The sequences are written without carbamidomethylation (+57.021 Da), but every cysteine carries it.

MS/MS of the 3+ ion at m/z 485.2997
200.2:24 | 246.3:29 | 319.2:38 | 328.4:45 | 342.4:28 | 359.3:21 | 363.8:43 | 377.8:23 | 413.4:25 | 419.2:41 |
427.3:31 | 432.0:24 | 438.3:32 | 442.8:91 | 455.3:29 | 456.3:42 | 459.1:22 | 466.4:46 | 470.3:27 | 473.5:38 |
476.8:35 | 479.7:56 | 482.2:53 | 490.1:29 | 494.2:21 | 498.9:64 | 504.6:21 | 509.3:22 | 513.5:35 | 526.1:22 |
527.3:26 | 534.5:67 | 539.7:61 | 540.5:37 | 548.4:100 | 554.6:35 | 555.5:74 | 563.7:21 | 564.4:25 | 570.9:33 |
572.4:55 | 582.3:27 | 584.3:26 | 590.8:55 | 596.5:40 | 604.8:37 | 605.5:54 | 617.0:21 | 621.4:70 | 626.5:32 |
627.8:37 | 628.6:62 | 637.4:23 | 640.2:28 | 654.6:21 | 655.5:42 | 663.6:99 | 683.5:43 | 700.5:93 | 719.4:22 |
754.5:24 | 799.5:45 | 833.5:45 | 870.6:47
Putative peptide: GAAKQKAVQNVLVK (high)
PTMs: none; Formula: C64H116N20O18; Theoretical neutral mass: 1452.8776 Da; Error: -0.3 ppm; Bond coverage: 11 of 13; Protein: Oligomycin sensitivity conferral protein (ATP5PO, A0ABM5FXS5); Protein positions: 83-96; Organism: Pogona vitticeps; Observed mass: 1452.877 Da; Stretches of unproven order: G1-A2, K4-Q5
Peaks accounted for: 246.3 is y2 +VK, 359.3 is y3 +L, 572.4 is y5 +NV, 700.5 is y6 +Q, 799.5 is y7 +V, 870.6 is y8 +A, 663.6 is y12^2+, 200.2 is b3 +GAA, 456.3 is b5 +KQ, 584.3 is b6 +K, 655.5 is b7 +A, 754.5 is b8 +V, 377.8 is b8^2+, 498.9 is b10^2+ +QN, 548.4 is b11^2+ +V, 654.6 is b13^2+ +LV, 438.3 is b5-18, 637.4 is b7-18, 328.4 is b7^2+ or b4, 479.7 is parent-18^3+

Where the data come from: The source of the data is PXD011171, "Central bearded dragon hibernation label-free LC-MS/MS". The sample comes from Pogona vitticeps. Protein digestion was performed with trypsin. Mass spectrometer used: Orbitrap Fusion Lumos. Fragment m/z values are accurate only to about 0.5.